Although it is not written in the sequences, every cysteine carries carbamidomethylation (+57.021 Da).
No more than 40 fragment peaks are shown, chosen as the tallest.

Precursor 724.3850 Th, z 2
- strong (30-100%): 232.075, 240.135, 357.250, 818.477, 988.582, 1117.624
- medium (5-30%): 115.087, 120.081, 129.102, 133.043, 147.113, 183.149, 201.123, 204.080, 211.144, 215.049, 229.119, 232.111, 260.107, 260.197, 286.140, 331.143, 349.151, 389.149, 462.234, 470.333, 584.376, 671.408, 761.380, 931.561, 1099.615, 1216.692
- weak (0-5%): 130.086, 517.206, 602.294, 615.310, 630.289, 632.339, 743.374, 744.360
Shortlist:
1) ACVEGIFSNLPLK, 99%
Mods: only the fixed ones
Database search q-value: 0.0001
From protein: DNA repair protein RecN (recN, A0A857DGH3)
Location: 62-74
Protein's organism: Dehalobacter restrictus
Residues whose order the peaks leave open: A1-C2
Fragment matches: {"immonium F": 120.081, "y1-18": 129.102, "y1-17": 130.086, "immonium C(cam)": 133.043, "y1": 147.113, "int(LP-28)": 183.149, "int(VE-28)": 201.123, "a2": 204.080, "int(LP)": 211.144, "int(VE)": 229.119, "b2": 232.075, "int(CV-28)": 232.111, "int(CV)": 260.107, "y2": 260.197, "int(VEG)": 286.140, "b3": 331.143, "int(FSN)": 349.151, "y3": 357.250, "int(CVE)": 389.149, "int(IFSN)": 462.234, "y4": 470.333, "b5": 517.206, "y5": 584.376, "a6": 602.294, "b6": 630.289, "y6": 671.408, "y7": 818.477, "y8": 931.561, "y9": 988.582, "y10-18": 1099.615, "y10": 1117.624, "y11": 1216.692}

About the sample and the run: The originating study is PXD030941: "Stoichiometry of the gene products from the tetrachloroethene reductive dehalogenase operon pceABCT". Source organism: Dehalobacter restrictus. The enzyme used for digestion was trypsin. Precursors were fragmented using HCD; instrument: Orbitrap Exploris 480.